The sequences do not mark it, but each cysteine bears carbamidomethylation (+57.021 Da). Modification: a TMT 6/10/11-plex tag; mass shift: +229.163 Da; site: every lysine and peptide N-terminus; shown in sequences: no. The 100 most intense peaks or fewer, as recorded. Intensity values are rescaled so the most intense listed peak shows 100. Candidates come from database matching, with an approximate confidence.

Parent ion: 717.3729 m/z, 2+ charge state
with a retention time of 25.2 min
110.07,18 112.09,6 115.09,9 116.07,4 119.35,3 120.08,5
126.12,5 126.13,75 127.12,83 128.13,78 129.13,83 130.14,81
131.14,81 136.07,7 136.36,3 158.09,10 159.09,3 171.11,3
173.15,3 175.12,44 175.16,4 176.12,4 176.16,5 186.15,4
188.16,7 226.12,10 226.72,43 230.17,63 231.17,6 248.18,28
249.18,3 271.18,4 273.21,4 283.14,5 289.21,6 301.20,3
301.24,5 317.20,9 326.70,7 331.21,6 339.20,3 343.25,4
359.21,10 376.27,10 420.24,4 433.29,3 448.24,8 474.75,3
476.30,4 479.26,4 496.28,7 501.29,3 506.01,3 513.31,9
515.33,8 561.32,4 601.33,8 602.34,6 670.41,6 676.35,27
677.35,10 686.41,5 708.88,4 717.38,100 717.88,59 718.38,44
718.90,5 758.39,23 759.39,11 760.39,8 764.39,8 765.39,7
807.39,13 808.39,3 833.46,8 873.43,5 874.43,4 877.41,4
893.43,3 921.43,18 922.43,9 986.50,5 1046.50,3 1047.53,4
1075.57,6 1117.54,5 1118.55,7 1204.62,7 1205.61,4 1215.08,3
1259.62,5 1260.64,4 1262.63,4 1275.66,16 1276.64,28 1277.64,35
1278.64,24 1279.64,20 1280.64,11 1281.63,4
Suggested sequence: SMLDMNPQLR
Probability: 99%
Elemental formula: C57[13C]4H105N16[15N]O18S2 | Mass error: -4.0 ppm | Explained intensity: 54% | Cleavages seen: 7 of 9 | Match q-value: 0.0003 | Order taken from the database: P7-L9
What each peak is:
112.09 imm R-NH3
126.12 reporter
126.13 reporter
127.12 reporter
128.13 reporter
129.13 reporter
130.14 reporter
131.14 reporter
158.09 y1-NH3
175.12 y1
176.12 y1+i
230.17 whole tag
231.17 whole tag+i
271.18 y2-NH3
289.21 a1
317.20 b1
339.20 int PQL
420.24 a2
448.24 b2
496.28 y4-NH3
513.31 y4
561.32 b3
676.35 b4
677.35 b4+i
758.39 y6
759.39 y6+i
760.39 y6+2i
807.39 b5
808.39 b5+i
873.43 y7
874.43 y7+i
893.43 a6
921.43 b6
922.43 b6+i
986.50 y8
1117.54 y9
1259.62 b9

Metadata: The sample was sourced from Arabidopsis thaliana. Recorded for this sample: material: whole seedlings. Proteolysis: trypsin. The instrument was Q Exactive, and the fragmentation method was HCD.